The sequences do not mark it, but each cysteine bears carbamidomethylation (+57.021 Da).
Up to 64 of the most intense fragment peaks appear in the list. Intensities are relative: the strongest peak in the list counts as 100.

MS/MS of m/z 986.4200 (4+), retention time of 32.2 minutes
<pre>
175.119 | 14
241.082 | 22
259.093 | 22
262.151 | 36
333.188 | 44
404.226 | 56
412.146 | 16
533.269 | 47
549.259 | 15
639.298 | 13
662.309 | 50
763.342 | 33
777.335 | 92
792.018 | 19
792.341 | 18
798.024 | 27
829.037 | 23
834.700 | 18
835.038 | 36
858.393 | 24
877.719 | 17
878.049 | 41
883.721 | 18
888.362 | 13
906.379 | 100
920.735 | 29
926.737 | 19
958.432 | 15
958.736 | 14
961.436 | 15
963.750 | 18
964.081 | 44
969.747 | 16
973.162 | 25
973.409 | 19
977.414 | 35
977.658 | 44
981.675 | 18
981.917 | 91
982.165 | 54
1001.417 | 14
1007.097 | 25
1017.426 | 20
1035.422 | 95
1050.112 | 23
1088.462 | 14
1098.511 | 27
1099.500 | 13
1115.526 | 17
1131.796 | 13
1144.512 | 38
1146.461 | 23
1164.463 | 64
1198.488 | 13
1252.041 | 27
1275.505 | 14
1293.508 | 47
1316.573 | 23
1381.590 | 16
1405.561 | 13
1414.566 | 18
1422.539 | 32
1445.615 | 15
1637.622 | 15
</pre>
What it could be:
- QGEDLAHVQHPTGAGPHAQEEDSQEEEEEDEEAASR isolated at M+1	75%
- QGEDLAHVQHPTGAGPHAQ[Deamidated]EEDSQEEEEEDEEAASR	10%
- none of these	15%
Species: Homo sapiens
Fragment matches under the best match: 175.119 [y1], 241.082 [int EE-H2O], 259.093 [int EE], 262.151 [y2], 333.188 [y3], 404.226 [y4], 412.146 [b4-H2O], 533.269 [y5], 549.259 [b10-H2O^2], 662.309 [y6], 777.335 [y7], 798.024 [b23^3], 858.393 [b17-NH3^2], 883.721 [b25^3], 888.362 [y8-H2O], 906.379 [y8], 926.737 [b26^3], 961.436 [b9-NH3], 969.747 [b27^3], 981.675 [precursor-H2O^4], 981.917 [precursor-NH3^4], 982.165 [precursor-NH3^4 M+1], 1035.422 [y9], 1115.526 [b10], 1144.512 [b22-NH3^2], 1146.461 [y10-H2O], 1164.463 [y10], 1252.041 [b24-NH3^2], 1275.505 [y11-H2O], 1293.508 [y11], 1316.573 [b25-NH3^2], 1405.561 [y26-NH3^2], 1422.539 [y12], 1445.615 [b27-NH3^2]

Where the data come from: The material is from Homo sapiens. Digest: trypsin. Which fragmentation method? HCD.